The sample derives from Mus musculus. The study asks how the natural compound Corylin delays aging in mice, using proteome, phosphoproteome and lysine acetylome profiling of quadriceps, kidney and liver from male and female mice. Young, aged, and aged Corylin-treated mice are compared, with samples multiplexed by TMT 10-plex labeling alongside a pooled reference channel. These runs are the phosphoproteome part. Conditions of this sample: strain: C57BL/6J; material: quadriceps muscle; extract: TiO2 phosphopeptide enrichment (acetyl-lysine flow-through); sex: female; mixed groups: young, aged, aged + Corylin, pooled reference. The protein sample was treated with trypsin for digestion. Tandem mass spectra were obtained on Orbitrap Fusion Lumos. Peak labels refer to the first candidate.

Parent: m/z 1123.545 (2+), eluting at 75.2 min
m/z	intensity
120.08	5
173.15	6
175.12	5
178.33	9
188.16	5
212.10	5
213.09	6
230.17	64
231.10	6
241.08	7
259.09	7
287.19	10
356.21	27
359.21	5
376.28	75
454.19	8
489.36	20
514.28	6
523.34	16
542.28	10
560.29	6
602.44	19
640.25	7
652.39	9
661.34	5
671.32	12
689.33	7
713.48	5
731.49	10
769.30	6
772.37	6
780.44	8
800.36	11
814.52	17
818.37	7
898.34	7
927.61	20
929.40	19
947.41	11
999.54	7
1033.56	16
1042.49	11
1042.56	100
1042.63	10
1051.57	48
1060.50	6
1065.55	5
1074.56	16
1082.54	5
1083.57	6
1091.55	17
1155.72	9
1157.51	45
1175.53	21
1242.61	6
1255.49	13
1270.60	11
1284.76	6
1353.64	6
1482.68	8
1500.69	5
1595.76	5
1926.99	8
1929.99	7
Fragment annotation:
y1+	376.28
y2+	489.36
y3+	602.44
y4+	731.49
b1+	287.19
b2+	454.19
b4+	640.25
b5+	769.30
b6+	898.34
b9+	1255.49
y4-H2O+	713.48
y5-CH4SO+	814.52
y6-CH4SO+	927.61
y7-CH4SO+	1042.63
y8-CH4SO+	1155.72
y9-CH4SO+	1284.76
b2-H3PO4+	356.21
b4-H3PO4+	542.28
b5-H3PO4+	671.32
b6-H3PO4+	800.36
b7-H3PO4+	929.40
b8-H3PO4+	1042.49
b9-H3PO4+	1157.51
b10-H3PO4+	1270.60
parent-H3PO4++	1074.56
parent-CH4SO++	1091.55
whole tag	230.17
Possible sequences:
* (tmt)-GS(ph)GEEEEIDIM(ox)ELLK(tmt) - 99%
Elemental formula: C87[13C]8H159N18[15N]2O37PS; Matched intensity: 55%; Measured neutral mass: 2245.075 Da; Order not fixed by the main ion series: G3-E4, E7-D9, I10-M11